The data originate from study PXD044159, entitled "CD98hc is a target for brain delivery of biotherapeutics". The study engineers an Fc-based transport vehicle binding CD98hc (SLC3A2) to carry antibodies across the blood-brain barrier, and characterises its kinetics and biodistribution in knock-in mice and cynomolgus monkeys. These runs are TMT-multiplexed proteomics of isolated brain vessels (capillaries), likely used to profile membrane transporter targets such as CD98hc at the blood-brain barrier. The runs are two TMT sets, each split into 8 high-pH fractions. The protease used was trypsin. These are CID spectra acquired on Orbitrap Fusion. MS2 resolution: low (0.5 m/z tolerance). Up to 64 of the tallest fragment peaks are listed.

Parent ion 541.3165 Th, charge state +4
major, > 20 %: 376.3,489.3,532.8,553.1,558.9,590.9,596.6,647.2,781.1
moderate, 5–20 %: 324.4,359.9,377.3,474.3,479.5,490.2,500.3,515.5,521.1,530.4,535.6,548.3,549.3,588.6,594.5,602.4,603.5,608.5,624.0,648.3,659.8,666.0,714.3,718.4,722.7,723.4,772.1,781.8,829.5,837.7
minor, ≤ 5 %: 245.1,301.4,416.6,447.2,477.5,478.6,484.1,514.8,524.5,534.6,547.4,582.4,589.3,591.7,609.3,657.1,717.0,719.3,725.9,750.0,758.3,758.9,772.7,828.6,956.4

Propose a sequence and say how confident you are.
HILLAVANDEELNQLLK(tmt), probability 99%

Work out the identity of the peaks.
y2(2+) 245.1; b7(2+) 359.9; y1 376.3; y1 M+1 377.3; b8(2+) 416.6; b9(2+) 474.3; y6(2+) 479.5; y2 489.3; y2 M+1 490.2; b5 548.3; y3 602.4; b11(2+) 603.5; y8(2+) 608.5; b6 647.2; b6 M+1 648.3; b12(2+) 659.8; y9(2+) 666.0; b13(2+) 717.0; b7 718.4; b7 M+1 719.3; y10(2+) 723.4; y11(2+) 758.3; b14(2+) 781.1; b15(2+) 837.7; y15(2+) 956.4

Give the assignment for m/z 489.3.
Assignment for m/z 489.3: y2, i.e. the last 2 residues (LK), charge 1+.